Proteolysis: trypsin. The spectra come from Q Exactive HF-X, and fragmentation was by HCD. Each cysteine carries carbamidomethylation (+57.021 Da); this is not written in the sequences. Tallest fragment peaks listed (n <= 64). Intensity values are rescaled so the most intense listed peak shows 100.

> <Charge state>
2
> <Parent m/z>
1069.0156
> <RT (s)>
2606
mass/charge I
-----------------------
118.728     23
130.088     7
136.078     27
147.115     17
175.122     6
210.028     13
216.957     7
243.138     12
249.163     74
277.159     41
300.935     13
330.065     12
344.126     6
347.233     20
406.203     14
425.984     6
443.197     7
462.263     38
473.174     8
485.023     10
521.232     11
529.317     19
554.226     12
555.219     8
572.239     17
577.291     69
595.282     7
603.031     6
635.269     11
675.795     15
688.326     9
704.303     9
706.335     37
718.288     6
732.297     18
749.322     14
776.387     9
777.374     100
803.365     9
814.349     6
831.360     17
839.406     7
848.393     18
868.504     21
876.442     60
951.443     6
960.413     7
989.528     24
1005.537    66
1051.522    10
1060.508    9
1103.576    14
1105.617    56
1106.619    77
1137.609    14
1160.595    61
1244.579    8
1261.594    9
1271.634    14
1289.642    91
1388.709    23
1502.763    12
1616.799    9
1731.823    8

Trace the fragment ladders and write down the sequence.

The precursor ion (m/z 1069.0156, charge 2+) has a neutral mass of 2136.017 Da.

Beginning at water plus a proton (19.018), read the y ions from the C-terminus:
y1 147.115: +128.097 = K
y3 347.233: +200.118 = a gap that fits L/I + S, or T + V (order open)
y4 462.263: +115.030 = D
y5 577.291: +115.028 = maybe D
y6 706.335: +129.044 = E
y7 777.374: +71.039 = A
y8 876.442: +99.068 = V
y9 989.528: +113.086 = L/I
y10 1103.576: +114.048 = N
y11 1160.595: +57.019 = G
y12 1289.642: +129.047 = E
y13 1388.709: +99.067 = V
y14 1502.763: +114.054 = N
y15 1616.799: +114.036 = N
y16 1731.823: +115.024 = D
Remainder from the last y ion to MH+: 405.20 = a stretch that the mass alone does not identify

b series, N-terminal end first, starting from the mass of a proton (1.007):
b2 277.159: +276.152 = a gap that fits L/I + Y (order open)
b3 406.203: +129.044 = E
b4 521.232: +115.029 = D
b6 749.322: +228.090 = a gap that fits M + P, or N + N (order open)
b7 848.393: +99.071 = V
b(n) 1261.594: +413.201 = a stretch that the mass alone does not identify

Together the steps give [gap 276.152]EDNNVEGNLVAE[gap 115.028]D[gap 200.118]K, with each open stretch written as its mass. Mass does not tell L from I, so L stands for either.

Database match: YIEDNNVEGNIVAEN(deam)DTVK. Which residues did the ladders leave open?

- YI: calculated 276.147, observed 276.152
- N(deam): calculated 115.027, observed 115.028
- TV: calculated 200.116, observed 200.118
Its calculated mass is 2135.986 Da, and the precursor gives 2136.017.

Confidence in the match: 0.99
Matched peaks:
130.088	y1-NH3
136.078	immonium Y
147.115	y1
243.138	internal IE
249.163	a2
277.159	b2
344.126	internal DNN
347.233	y3
406.203	b3
443.197	internal DNNV
462.263	y4
521.232	b4
577.291	y5
688.326	y6-H2O
706.335	y6
732.297	b6-NH3
749.322	b6
777.374	y7
831.360	b7-NH3
848.393	b7
876.442	y8
960.413	b8-NH3
989.528	y9
1060.508	precursor-NH3²⁺
1103.576	y10
1160.595	y11
1261.594	b11
1271.634	y12-H2O
1289.642	y12
1388.709	y13
1502.763	y14
1616.799	y15
1731.823	y16